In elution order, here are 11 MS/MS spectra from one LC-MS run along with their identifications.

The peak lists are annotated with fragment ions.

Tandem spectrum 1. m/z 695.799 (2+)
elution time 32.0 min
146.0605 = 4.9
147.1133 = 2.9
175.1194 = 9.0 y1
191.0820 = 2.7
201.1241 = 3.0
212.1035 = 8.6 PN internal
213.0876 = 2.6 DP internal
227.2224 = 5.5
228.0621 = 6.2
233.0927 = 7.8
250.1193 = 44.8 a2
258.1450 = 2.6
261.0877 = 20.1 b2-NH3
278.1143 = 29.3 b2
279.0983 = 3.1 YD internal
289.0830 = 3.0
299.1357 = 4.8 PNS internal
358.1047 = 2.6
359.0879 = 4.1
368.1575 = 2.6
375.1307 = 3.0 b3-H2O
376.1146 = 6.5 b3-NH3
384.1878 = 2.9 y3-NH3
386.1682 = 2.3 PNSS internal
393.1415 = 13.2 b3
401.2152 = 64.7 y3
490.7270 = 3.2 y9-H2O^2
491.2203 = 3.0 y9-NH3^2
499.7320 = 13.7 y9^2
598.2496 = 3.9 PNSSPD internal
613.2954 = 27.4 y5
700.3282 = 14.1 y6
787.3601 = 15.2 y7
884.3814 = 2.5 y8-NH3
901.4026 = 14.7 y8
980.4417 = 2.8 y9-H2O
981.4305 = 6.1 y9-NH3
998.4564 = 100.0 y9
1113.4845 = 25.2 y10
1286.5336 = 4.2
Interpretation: NYDPNSSPDPER
Confidence: confident
Molecular formula: C57H83N17O24; Protein's organism: Danio rerio

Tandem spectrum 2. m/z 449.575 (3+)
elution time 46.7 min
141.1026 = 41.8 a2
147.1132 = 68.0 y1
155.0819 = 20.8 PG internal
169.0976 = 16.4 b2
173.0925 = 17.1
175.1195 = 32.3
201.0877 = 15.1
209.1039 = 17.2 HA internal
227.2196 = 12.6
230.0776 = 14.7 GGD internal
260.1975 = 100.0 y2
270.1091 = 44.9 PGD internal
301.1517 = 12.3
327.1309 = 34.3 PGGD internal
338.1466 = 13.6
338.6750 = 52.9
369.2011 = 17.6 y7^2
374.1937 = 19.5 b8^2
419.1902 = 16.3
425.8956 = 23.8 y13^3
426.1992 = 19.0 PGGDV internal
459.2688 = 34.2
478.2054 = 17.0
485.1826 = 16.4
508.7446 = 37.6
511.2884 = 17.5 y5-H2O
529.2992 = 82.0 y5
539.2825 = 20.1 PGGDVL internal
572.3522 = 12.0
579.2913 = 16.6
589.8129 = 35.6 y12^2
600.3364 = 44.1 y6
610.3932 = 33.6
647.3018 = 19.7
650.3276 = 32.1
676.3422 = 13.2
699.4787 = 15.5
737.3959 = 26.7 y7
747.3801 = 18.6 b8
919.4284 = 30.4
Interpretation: APGGDVLHAPGDLK
Confidence: probable
Molecular formula: C59H95N17O19; Protein's organism: Danio rerio

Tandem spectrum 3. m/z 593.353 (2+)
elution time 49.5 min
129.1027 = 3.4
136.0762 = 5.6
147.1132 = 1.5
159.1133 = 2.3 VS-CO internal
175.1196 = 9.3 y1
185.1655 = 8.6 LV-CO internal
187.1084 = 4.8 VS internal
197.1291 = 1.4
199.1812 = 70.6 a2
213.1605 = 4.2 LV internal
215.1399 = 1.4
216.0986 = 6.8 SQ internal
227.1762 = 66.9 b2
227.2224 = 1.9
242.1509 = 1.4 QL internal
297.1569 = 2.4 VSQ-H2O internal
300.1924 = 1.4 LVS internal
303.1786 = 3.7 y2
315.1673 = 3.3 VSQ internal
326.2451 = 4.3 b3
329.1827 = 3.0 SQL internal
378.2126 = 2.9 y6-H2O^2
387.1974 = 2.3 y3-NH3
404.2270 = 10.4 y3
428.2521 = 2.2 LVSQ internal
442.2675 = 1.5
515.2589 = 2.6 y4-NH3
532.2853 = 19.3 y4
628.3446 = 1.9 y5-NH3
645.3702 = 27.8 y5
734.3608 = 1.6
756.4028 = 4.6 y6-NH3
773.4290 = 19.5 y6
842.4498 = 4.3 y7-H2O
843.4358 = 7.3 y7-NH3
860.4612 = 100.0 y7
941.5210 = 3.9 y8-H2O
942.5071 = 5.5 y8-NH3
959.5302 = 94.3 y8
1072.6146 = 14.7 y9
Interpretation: ILVSQLQTQR
Confidence: confident
Molecular formula: C51H92N16O16; Protein's organism: Danio rerio

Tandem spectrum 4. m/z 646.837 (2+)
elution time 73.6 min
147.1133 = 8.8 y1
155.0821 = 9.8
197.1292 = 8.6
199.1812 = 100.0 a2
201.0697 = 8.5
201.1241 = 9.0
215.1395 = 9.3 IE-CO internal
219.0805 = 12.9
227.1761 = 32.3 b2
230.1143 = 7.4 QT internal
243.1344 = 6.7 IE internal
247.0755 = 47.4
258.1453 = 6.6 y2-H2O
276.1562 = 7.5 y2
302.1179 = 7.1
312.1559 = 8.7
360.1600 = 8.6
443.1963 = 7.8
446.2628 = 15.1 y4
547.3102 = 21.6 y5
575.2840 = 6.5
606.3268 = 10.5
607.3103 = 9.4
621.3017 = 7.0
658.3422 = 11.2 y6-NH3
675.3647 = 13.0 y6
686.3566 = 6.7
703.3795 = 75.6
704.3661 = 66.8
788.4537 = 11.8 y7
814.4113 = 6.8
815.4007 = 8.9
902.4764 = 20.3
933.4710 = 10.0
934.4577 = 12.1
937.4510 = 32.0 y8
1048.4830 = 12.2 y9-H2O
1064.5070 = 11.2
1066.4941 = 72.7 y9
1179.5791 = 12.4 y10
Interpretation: IIEC[+45.9877]IQTGIEK
Confidence: probable
Protein's organism: Danio rerio
Further peaks fit a co-eluting peptide: MDLTEPPFSQK/2 at m/z 646.81, with b2 (247.0755); b3 (360.1600); y5 (606.3268); y6 (703.3795); y8 (933.4710)

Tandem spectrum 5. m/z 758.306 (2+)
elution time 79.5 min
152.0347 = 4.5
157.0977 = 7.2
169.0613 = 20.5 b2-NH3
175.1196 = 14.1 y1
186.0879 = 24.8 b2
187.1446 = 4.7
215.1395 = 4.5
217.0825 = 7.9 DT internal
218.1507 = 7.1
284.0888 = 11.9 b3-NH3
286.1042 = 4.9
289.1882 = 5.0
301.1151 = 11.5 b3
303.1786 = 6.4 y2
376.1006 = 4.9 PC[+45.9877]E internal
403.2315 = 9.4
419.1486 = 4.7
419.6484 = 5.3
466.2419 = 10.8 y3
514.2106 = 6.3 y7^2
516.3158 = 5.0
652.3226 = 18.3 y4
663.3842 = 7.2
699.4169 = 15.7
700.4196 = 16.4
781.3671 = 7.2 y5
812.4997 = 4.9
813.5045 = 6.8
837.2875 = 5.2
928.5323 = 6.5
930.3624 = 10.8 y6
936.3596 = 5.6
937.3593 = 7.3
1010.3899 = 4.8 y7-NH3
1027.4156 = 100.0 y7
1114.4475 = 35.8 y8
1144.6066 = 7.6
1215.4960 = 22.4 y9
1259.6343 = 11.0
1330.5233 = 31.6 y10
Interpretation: GQDTSPC[+45.9877]EWYQR
Confidence: probable
Protein's organism: Danio rerio

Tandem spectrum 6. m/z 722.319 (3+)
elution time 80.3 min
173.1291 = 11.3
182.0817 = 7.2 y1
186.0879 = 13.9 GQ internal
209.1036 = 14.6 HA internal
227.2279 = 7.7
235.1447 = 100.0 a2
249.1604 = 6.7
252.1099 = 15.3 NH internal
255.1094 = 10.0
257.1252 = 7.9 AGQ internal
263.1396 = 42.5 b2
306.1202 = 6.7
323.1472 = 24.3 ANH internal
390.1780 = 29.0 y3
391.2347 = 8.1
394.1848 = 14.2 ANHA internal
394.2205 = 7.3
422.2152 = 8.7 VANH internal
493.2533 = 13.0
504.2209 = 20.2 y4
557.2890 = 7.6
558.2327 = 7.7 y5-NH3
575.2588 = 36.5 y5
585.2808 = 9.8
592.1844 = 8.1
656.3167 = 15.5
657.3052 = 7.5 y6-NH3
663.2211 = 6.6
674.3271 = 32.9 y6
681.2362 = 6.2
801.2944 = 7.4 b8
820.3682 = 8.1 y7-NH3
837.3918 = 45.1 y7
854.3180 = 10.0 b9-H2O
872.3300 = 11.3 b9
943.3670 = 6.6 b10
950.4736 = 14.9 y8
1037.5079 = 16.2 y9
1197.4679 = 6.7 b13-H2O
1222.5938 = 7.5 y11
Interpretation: YVSSGTC[+45.9877]GAAGQSLYVANHAY
Confidence: probable
Protein's organism: Danio rerio

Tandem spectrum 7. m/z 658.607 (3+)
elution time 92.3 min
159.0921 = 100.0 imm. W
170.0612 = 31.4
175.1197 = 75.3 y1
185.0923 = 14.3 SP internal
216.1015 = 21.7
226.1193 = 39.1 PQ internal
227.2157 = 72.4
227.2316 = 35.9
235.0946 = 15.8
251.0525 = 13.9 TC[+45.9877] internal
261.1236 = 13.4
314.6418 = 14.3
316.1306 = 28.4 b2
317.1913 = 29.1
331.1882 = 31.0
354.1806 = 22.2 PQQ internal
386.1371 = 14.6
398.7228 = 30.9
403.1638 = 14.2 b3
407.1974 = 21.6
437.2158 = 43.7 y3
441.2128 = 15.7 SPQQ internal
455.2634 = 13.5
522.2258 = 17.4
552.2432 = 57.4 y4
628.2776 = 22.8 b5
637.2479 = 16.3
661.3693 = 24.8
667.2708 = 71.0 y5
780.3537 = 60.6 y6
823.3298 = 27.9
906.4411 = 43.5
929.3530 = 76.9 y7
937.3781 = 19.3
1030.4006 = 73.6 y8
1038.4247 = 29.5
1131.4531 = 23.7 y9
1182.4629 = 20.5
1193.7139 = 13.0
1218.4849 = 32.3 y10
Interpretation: WESPQQSTTC[+45.9877]LDDFDR
Confidence: probable
Protein's organism: Danio rerio

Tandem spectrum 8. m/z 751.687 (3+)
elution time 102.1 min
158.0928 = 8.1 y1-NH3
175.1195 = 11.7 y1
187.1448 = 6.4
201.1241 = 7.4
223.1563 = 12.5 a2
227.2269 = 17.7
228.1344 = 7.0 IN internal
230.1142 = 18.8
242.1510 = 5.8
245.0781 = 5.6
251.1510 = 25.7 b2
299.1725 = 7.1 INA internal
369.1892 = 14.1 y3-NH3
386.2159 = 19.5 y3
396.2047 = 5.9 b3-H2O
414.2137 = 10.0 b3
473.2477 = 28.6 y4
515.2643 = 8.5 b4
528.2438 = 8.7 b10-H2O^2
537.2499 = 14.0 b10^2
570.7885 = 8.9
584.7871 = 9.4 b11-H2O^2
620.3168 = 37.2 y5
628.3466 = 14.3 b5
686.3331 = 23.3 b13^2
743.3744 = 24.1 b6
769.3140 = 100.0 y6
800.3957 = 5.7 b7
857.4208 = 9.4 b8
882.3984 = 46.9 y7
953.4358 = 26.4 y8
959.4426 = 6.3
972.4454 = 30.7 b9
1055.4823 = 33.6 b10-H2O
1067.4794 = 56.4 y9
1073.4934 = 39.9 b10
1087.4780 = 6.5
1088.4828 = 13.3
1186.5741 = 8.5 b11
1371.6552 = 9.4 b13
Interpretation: HLYTLDGGDTINALC[+45.9877]FSPNR
Confidence: probable
Protein's organism: Danio rerio

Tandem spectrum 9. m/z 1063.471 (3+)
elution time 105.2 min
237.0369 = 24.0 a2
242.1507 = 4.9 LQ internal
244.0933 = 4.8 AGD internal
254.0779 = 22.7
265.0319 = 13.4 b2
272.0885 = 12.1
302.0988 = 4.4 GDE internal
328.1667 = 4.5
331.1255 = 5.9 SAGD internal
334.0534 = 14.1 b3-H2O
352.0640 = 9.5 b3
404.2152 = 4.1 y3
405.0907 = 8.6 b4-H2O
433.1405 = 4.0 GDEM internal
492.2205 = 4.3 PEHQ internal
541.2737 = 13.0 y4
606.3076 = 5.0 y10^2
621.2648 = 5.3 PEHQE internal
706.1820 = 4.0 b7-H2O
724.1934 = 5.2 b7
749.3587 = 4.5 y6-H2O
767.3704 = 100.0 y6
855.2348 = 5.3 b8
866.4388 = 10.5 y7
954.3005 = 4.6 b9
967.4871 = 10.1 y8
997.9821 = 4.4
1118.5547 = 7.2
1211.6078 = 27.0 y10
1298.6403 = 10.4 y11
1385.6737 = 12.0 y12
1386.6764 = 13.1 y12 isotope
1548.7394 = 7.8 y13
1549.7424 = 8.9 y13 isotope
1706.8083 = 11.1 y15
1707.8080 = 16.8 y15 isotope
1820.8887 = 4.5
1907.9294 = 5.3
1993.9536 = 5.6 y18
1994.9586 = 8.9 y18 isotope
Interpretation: DC[+45.9877]SAGDEMVLQSSLGTYSSPFTVPEHQEK
Confidence: probable
Protein's organism: Danio rerio

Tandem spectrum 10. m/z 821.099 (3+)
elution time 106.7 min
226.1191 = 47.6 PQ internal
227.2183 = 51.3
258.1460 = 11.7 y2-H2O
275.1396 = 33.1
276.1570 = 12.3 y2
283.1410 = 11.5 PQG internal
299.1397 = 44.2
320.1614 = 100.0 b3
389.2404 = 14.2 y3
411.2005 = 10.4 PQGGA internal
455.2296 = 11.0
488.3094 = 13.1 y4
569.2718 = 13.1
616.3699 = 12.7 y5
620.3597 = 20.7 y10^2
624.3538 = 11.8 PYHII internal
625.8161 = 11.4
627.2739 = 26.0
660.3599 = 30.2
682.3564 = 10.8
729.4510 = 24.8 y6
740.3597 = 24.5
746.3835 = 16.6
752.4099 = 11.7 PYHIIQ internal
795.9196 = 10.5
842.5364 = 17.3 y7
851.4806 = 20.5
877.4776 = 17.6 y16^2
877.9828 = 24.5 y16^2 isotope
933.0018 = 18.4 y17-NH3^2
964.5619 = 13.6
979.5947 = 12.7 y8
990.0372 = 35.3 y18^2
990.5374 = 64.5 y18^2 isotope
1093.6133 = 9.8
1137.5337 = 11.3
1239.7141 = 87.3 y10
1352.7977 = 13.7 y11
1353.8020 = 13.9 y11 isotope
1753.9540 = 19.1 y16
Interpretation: GVYYPQGGASEIPYHIIQVLEK
Confidence: confident
Molecular formula: C115H173N27O33; Protein's organism: Danio rerio

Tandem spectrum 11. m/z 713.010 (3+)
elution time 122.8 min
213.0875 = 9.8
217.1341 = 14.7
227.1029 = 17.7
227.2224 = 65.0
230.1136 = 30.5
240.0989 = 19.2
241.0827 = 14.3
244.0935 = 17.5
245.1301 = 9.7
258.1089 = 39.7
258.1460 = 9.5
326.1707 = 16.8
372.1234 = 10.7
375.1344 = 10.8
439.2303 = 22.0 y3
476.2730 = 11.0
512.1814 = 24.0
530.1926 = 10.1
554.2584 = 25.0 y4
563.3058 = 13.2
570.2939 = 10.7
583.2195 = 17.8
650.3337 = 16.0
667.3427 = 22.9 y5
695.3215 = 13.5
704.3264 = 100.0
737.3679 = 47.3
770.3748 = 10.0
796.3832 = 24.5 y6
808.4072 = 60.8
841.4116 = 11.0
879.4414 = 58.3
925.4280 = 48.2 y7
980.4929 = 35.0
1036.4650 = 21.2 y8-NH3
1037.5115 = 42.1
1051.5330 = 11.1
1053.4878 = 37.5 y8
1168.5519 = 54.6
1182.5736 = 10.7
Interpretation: GSPFPEVAEAVQEELDTYR
Confidence: probable
Molecular formula: C94H141N23O34; Protein's organism: Danio rerio

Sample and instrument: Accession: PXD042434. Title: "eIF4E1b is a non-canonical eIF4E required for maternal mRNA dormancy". Taxonomy: Danio rerio. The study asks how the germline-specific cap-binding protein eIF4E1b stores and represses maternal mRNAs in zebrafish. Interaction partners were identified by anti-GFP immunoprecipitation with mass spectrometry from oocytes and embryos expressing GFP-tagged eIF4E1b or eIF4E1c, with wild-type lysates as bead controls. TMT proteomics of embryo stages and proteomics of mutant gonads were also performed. Protease used: trypsin. The method of fragmentation was HCD.